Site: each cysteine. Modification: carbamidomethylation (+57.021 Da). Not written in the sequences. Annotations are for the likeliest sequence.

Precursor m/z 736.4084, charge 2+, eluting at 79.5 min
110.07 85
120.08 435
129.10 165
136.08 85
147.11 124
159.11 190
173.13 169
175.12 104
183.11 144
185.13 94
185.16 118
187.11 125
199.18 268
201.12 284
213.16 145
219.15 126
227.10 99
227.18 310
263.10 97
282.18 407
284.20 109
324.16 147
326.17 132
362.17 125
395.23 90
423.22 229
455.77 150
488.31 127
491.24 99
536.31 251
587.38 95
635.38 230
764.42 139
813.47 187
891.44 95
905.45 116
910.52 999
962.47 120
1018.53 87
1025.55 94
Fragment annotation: -
Peptide call: unidentified
Measured neutral mass: 1470.802 Da

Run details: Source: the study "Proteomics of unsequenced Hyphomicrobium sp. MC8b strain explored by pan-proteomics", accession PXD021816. Sample organism: Hyphomicrobium sp. MC8b. The sample: strain: MC8b; material: cells; medium: mineral minimal medium; time: exponential phase; genome: PRJEB40967. The sample was digested using trypsin. Recorded on Q Exactive HF.